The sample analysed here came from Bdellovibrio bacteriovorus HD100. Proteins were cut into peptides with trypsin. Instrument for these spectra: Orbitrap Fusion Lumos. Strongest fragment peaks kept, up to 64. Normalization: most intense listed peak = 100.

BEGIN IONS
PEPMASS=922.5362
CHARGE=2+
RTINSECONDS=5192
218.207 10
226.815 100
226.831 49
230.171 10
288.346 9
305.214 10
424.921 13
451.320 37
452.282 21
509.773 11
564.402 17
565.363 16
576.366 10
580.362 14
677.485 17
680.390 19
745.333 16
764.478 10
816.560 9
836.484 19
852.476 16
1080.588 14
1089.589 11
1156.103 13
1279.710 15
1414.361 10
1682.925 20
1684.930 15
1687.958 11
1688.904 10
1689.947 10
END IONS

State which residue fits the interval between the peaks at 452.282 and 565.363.
The interval measures 113.081 and matches leucine or isoleucine (L/I), residue mass 113.084.

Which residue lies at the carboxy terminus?
K, that is, lysine.

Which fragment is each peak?
y1 +K[+304.2071] at 451.32; y2 +E at 580.36; y4 +AL at 764.48; y9 at 1279.71; b1 +[+304.2071]-F at 452.28; b2 +I at 565.36; b5 +SAE at 852.48; b7 +LD at 1080.59; intact tag at 305.21

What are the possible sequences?
1) [+304.2071]-FISAELDALEK[+304.2071] - 0.99

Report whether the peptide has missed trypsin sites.
The peptide contains none.

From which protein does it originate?
Putative aminopeptidase (Bd0755, Q6MPT6), residues 236 to 246.

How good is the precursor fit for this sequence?
Error -0.5 ppm vs. calculated m/z 922.5367.